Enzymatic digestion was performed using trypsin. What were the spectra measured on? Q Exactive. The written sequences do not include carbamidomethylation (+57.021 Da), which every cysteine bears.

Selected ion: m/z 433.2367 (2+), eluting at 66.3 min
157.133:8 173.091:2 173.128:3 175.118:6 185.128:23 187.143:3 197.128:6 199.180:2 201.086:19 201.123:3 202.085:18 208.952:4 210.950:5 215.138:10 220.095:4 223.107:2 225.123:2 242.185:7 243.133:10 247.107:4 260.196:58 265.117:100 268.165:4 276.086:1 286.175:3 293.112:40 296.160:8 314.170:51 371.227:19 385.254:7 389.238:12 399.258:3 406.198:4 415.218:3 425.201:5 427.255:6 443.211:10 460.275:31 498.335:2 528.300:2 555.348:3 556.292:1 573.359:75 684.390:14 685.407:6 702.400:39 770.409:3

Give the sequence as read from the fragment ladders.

The neutral mass is 864.459 Da for the 2+ precursor at m/z 433.2367.

In the y series, reading runs from the C-terminus and begins at water plus a proton (19.018):
y2 260.196: +241.178 = possibly K + L/I (order not shown)
y3 389.238: +129.042 = E
y4 460.275: +71.037 = A
y5 573.359: +113.084 = L/I
y6 702.400: +129.041 = E
MH+ exceeds the last y ion by 163.07, corresponding to Y

b series (read from the N-terminus; start 1.007, a proton):
b2 293.112: +292.105 = possibly E + Y (order not shown)
b3 406.198: +113.086 = L/I

Partial sequence: YELAE{241.178}. L is written for L/I.

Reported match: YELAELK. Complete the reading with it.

- LK: calculated 241.179, observed 241.178
Peptide mass: 864.459 Da (calculated).

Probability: 98%
Annotation: a2 = 265.117 | y5 = 573.359 | y2 = 260.196 | int ELA = 314.170 | b2 = 293.112 | y6 = 702.400 | y4 = 460.275 | int LA = 185.128 | y3-H2O = 371.227 | int AE = 201.086 | y6-H2O = 684.390 | y3 = 389.238 | int ELAE = 443.211 | int EL-CO = 215.138 | int EL = 243.133 | int ELA-H2O = 296.160 | int LA-CO = 157.133 | y2-H2O = 242.185 | int LAEL = 427.255 | b3 = 406.198 | y5-H2O = 555.348 | int EL-H2O = 225.123 | int AE-CO = 173.091